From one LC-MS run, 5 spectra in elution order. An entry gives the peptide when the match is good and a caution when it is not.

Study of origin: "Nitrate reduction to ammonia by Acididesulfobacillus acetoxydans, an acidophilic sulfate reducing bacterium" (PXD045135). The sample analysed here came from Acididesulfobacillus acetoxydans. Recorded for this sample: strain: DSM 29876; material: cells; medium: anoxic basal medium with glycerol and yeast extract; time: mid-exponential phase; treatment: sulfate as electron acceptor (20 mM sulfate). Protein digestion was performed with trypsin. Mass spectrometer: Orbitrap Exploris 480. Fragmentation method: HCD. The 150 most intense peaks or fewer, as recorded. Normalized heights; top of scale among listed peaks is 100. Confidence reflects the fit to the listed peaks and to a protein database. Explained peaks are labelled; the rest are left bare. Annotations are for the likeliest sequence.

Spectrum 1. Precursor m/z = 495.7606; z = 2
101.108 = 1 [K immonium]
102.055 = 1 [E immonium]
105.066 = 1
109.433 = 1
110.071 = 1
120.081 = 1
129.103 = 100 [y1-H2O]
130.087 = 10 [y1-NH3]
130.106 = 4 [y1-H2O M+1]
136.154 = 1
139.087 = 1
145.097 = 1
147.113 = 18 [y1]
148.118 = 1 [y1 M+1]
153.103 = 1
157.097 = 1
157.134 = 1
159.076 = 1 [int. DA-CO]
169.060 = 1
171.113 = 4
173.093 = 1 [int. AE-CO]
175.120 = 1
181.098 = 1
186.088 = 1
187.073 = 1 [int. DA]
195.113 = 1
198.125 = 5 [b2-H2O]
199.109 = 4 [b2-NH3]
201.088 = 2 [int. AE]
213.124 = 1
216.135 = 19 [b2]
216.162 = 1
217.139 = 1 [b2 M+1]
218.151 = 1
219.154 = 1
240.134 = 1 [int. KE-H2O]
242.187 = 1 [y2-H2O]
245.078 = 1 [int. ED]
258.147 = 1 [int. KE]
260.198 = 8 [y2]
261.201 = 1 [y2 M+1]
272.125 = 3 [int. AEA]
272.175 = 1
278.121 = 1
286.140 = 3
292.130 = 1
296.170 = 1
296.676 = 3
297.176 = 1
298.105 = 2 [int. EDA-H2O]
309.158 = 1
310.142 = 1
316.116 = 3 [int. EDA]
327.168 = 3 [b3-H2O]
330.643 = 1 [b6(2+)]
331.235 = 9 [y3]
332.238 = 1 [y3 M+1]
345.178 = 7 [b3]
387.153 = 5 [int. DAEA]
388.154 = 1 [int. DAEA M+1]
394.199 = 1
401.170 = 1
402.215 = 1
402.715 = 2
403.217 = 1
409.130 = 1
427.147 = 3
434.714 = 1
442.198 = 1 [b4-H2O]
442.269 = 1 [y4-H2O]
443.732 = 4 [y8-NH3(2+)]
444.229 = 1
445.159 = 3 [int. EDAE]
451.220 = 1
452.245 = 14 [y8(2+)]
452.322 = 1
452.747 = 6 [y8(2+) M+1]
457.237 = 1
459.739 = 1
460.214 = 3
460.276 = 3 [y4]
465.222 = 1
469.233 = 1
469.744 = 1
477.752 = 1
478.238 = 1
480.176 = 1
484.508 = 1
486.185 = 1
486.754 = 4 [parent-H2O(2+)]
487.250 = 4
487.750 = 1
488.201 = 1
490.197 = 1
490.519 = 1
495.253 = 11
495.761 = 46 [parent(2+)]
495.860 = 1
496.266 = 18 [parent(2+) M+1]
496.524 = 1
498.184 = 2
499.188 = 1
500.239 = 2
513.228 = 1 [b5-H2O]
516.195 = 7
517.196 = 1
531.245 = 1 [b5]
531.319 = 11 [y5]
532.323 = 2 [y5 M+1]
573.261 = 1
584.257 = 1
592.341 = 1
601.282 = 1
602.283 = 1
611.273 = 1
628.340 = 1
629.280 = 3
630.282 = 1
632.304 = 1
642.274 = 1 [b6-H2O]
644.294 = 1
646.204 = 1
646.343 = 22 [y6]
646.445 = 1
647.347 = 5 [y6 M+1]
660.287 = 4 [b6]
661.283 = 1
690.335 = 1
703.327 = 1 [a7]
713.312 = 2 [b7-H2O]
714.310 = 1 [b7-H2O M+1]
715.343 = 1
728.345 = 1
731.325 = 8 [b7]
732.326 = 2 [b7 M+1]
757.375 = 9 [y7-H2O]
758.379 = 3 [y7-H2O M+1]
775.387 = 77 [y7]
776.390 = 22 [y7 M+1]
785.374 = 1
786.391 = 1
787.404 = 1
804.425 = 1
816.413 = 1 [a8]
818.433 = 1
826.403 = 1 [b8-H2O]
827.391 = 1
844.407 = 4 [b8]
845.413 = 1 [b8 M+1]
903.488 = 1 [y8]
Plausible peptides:
  SKEDAEALK	confident
Chemical formula: C41H71N11O17
Calculated mass: 989.5029 Da
Intensity explained: 82%
Backbone bonds with an ion: 8 of 8
Measured neutral mass: 989.507 Da

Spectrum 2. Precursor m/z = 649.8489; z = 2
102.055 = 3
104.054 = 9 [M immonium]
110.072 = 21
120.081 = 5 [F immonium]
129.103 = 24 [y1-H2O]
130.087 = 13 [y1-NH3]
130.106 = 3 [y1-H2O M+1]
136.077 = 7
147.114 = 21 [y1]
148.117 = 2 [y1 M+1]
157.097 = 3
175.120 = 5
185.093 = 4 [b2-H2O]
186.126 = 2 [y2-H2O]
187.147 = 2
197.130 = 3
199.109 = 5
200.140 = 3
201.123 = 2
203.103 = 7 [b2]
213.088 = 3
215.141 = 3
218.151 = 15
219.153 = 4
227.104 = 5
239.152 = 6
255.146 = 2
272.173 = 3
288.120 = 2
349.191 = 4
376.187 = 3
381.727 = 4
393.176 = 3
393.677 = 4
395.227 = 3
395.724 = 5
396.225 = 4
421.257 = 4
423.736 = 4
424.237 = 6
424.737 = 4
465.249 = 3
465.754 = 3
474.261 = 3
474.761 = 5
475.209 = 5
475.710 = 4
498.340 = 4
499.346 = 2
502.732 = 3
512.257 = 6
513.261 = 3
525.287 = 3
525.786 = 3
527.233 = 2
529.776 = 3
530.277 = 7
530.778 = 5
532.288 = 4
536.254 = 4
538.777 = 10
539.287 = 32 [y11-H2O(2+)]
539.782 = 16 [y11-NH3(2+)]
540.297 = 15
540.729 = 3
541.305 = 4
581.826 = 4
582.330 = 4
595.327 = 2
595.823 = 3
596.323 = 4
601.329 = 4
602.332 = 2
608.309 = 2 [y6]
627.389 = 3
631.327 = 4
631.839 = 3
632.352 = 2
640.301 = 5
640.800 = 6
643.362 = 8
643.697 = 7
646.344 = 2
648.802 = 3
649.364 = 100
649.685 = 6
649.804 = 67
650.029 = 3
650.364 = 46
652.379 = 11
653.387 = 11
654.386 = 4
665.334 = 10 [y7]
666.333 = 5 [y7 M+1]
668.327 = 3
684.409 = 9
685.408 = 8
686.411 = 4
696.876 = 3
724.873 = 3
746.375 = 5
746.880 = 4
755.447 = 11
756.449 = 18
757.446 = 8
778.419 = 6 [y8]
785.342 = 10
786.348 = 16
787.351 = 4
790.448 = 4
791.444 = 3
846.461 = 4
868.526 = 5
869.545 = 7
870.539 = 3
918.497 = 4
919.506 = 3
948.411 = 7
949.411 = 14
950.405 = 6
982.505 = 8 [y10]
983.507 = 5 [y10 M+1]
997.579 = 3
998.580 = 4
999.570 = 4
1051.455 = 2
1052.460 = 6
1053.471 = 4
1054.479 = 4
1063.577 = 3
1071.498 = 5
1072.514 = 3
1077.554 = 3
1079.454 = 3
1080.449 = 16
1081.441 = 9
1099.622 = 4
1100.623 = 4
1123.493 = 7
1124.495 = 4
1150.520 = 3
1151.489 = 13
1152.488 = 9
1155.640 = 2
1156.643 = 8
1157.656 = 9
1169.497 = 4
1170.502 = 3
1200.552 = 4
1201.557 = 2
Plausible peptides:
  TTIGFIGTGVM(+15.99)GK with an M+1 precursor	likely
Measured neutral mass: 1297.683 Da (M+1 peak)

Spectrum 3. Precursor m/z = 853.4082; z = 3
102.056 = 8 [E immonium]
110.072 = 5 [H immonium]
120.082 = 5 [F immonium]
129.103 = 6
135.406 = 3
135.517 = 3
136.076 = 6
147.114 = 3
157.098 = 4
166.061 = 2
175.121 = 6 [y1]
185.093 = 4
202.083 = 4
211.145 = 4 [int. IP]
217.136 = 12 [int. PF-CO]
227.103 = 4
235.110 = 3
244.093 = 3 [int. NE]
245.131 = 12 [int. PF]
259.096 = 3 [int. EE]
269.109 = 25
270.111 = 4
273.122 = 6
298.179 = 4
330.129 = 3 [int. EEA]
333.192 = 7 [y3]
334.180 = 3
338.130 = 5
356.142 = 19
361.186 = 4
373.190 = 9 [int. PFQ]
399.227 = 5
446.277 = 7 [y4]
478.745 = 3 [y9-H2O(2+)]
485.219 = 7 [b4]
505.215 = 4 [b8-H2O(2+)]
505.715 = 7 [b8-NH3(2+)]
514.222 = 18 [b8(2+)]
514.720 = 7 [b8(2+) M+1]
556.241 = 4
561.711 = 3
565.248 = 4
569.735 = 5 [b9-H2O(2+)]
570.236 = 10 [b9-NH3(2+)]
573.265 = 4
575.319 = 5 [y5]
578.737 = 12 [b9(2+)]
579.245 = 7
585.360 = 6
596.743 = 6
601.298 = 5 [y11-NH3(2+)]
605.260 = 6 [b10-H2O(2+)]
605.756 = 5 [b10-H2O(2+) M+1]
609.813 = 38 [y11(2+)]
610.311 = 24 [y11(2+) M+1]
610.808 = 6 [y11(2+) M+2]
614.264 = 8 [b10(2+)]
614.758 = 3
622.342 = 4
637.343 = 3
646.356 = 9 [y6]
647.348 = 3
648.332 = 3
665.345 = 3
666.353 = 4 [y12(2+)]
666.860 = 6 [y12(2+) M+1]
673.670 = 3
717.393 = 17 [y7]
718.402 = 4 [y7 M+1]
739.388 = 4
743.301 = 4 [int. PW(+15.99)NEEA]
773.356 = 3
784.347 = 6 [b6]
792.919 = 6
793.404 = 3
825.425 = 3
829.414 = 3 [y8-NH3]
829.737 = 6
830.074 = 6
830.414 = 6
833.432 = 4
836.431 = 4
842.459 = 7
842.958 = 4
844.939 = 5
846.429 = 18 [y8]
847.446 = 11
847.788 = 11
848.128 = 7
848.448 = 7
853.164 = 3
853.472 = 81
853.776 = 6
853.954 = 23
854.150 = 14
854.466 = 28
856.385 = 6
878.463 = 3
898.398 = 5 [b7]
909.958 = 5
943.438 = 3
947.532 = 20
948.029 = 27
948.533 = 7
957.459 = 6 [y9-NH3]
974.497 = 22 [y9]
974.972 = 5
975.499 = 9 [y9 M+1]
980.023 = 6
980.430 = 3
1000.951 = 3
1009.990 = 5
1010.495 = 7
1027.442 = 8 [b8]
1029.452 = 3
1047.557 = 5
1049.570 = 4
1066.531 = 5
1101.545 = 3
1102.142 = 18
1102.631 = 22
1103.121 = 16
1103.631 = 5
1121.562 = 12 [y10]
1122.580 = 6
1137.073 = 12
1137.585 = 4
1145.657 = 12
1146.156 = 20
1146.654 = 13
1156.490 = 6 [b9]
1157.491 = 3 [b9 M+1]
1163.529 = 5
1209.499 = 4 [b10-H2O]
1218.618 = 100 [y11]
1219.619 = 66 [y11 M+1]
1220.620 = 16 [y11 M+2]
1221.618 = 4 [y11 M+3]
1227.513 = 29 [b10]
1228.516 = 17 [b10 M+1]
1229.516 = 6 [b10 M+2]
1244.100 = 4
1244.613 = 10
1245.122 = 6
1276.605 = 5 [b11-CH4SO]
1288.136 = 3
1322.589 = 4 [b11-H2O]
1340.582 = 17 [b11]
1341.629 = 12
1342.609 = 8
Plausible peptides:
  M(+15.99)VHTPW(+15.99)NEEAIPFQEAAEIGTR	likely
Measured neutral mass: 2557.203 Da

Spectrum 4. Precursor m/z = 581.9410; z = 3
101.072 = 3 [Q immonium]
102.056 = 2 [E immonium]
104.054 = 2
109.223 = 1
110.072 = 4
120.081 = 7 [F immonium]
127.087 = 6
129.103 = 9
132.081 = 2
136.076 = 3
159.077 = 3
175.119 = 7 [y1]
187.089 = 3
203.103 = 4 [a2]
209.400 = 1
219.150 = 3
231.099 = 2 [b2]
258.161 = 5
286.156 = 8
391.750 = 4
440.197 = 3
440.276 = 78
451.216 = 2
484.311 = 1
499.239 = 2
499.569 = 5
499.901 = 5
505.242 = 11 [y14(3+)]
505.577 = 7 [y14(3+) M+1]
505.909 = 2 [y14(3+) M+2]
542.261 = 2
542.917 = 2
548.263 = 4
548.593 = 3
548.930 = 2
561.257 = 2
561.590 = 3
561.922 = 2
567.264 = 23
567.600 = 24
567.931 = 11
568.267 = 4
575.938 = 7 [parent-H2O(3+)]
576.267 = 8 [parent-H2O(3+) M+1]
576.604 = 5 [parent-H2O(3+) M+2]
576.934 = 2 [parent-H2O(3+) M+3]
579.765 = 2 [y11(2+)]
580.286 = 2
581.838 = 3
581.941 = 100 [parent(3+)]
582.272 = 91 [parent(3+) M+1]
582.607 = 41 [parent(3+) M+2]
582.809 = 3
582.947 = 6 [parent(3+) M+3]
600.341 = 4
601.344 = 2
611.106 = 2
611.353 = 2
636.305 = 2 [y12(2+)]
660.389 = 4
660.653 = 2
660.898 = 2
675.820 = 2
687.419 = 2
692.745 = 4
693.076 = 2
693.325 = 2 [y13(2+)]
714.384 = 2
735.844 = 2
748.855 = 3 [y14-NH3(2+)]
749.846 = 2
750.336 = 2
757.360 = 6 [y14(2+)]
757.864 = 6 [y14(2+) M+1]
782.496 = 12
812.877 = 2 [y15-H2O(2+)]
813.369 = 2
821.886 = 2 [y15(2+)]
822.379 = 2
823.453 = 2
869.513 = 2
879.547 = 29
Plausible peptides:
  TEQNLLAAFAGESQAR, carrying a calcium ion in place of two protons (+37.947 Da) at an undetermined site	unlikely
Measured neutral mass: 1742.801 Da

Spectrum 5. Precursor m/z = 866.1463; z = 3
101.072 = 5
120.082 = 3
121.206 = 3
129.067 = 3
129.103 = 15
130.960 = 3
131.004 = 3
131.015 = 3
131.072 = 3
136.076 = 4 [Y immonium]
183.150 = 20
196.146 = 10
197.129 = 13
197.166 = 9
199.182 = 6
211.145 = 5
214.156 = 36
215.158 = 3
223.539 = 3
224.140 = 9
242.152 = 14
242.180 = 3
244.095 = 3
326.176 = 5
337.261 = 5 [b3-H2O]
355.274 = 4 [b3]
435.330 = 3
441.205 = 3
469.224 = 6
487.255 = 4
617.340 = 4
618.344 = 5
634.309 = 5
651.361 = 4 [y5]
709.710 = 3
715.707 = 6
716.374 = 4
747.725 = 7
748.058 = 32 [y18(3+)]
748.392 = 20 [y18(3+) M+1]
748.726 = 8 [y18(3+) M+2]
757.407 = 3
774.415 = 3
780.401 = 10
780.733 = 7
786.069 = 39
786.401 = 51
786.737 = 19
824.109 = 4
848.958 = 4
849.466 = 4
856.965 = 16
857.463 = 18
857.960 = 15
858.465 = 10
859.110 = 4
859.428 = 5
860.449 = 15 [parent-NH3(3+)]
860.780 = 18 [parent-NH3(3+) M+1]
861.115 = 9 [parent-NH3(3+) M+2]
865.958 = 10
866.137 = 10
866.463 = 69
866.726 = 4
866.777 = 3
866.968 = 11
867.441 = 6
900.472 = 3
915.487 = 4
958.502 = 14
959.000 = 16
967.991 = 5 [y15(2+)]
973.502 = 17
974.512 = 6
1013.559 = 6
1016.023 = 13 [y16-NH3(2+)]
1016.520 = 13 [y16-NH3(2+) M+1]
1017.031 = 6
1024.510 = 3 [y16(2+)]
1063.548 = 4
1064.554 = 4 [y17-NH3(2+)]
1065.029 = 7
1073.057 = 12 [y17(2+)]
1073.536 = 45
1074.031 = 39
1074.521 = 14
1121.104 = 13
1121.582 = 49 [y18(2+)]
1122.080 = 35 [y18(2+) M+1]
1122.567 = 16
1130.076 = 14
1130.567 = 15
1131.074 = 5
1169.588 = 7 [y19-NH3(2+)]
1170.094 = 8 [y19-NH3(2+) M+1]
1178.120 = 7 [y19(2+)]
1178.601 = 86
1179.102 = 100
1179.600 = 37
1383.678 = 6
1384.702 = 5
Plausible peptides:
  KLLPPIITENYGQ(+0.98)WKYHEIPR	unlikely
  KLLPPIITEN(+0.98)YGQWKYHEIPR	unlikely
Measured neutral mass: 2595.417 Da